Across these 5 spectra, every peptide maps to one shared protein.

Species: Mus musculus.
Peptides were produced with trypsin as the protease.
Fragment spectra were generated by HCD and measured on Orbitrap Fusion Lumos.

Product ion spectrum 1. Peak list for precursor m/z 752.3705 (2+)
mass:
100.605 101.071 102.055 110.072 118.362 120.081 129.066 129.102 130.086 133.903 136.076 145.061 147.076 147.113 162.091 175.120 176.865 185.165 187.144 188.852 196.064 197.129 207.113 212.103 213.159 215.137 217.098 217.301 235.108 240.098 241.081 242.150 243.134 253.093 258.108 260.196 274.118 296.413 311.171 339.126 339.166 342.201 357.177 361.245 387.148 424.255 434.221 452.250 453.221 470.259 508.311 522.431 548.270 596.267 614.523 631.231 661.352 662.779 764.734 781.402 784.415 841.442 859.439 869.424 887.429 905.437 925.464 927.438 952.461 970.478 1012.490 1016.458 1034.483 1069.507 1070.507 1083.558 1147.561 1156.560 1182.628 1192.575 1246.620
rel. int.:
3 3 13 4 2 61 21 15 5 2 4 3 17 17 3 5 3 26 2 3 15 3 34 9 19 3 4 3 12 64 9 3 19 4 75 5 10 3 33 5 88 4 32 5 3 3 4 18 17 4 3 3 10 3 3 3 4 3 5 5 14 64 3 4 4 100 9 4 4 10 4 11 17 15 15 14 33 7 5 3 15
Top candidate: EQVLEPM[+15.9949]LNGTEK (prob. 0.99)
Interpreted peaks: 147.113 y1+ | 434.221 y4+ | 548.270 y5+ | 661.352 y6+ | 905.437 y8+ | 453.221 y8++ | 1034.483 y9+ | 1147.561 y10+ | 1246.620 y11+ | 258.108 b2+ | 357.177 b3+ | 470.259 b4+ | 1070.507 b9+ | 129.102 y1-H2O+ | 130.086 y1-NH3+ | 841.442 y8-CH4SO+ | 887.429 y8-H2O+ | 970.478 y9-CH4SO+ | 1016.458 y9-H2O+ | 1083.558 y10-CH4SO+ | 1182.628 y11-CH4SO+ | 240.098 b2-H2O+ | 241.081 b2-NH3+ | 339.166 b3-H2O+ | 452.250 b4-H2O+ | 102.055 a1+ | 185.165 internal VL-CO | 213.159 internal VL | 215.137 internal LE-CO | 243.134 internal LE | 342.201 internal VLE | 101.071 Imm-Q

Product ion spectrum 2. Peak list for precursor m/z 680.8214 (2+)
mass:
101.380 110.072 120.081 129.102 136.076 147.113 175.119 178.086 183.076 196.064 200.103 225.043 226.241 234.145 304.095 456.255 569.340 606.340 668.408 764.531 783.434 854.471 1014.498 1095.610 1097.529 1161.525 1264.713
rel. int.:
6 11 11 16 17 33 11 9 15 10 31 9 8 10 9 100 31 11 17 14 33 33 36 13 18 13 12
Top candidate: AQM[+15.9949]C[+57.0215]ADVLPSPR (prob. 0.99)
Interpreted peaks: 175.119 y1+ | 456.255 y4+ | 569.340 y5+ | 668.408 y6+ | 783.434 y7+ | 854.471 y8+ | 1014.498 y9+ | 200.103 b2+ | 183.076 b2-NH3+

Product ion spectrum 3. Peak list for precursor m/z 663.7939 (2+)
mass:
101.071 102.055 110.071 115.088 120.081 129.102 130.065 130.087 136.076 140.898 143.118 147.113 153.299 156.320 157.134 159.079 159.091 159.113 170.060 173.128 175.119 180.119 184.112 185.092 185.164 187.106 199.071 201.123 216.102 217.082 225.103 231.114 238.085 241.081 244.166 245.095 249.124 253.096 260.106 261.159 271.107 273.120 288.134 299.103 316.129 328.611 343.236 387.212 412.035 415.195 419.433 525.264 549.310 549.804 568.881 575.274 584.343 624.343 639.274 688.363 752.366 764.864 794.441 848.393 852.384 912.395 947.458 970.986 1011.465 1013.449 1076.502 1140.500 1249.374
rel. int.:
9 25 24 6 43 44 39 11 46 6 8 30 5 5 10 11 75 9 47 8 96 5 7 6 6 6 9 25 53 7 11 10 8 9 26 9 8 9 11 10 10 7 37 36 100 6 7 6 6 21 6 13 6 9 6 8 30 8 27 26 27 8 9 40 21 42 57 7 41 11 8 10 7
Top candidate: WEVC[+57.0215]LTM[+15.9949]SER (prob. 0.99)
Interpreted peaks: 175.119 y1+ | 639.274 y5+ | 752.366 y6+ | 912.395 y7+ | 1011.465 y8+ | 1140.500 y9+ | 316.129 b2+ | 415.195 b3+ | 575.274 y5-CH4SO+ | 688.363 y6-CH4SO+ | 848.393 y7-CH4SO+ | 947.458 y8-CH4SO+ | 1076.502 y9-CH4SO+ | 288.134 a2+ | 102.055 Imm-E | 159.091 Imm-W

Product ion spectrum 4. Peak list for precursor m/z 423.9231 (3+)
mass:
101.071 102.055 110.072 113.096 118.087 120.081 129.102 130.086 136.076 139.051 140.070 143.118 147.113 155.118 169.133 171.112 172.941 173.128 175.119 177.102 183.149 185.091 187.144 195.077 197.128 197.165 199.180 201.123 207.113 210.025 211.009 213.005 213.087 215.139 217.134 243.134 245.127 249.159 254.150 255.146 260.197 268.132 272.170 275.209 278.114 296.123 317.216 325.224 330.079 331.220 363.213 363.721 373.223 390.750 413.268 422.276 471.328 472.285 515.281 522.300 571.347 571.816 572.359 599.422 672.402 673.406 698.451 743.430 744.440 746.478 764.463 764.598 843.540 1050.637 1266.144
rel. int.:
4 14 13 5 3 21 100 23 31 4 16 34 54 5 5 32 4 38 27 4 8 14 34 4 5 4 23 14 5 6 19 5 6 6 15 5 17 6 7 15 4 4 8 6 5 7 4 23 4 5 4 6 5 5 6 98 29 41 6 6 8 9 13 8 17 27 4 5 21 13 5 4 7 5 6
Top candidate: [-17.0265]-QTTLPFKPVKK (prob. 0.99)
Interpreted peaks: 147.113 y1+ | 275.209 y2+ | 471.328 y4+ | 599.422 y5+ | 843.540 y7+ | 422.276 y7++ | 213.087 b2+ | 129.102 y1-H2O+ | 130.086 y1-NH3+ | 571.347 y10-NH3++ | 195.077 b2-H2O+ | 296.123 b3-H2O+ | 185.091 a2+ | 325.224 internal KPV | 373.223 internal PFK | 101.071 Imm-Q | 120.081 Imm-F

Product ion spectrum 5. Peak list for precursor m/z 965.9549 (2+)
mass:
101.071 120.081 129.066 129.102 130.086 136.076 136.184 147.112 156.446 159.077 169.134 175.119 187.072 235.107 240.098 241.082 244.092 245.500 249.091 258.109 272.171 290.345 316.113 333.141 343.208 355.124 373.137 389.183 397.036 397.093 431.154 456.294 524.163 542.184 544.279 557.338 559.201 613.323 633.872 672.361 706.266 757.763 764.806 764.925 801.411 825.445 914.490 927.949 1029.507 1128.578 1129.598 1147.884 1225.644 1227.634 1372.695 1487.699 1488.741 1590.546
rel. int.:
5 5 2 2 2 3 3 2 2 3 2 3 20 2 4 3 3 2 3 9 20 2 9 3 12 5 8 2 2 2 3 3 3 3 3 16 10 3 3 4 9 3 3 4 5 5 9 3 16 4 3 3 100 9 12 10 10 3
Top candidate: GEEQDFPVDLEDTIAPR (prob. 0.99)
Interpreted peaks: 175.119 y1+ | 272.171 y2+ | 343.208 y3+ | 456.294 y4+ | 557.338 y5+ | 672.361 y6+ | 801.411 y7+ | 914.490 y8+ | 1029.507 y9+ | 1128.578 y10+ | 1225.644 y11+ | 613.323 y11++ | 1372.695 y12+ | 187.072 b2+ | 316.113 b3+ | 559.201 b5+ | 706.266 b6+ | 159.077 a2+ | 240.098 internal EQ-H2O | 244.092 internal QD | 258.109 internal EQ | 355.124 internal EQD-H2O | 373.137 internal EQD | 101.071 Imm-Q | 120.081 Imm-F

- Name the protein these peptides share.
  DNA topoisomerase 2-alpha (Top2a, Q01320).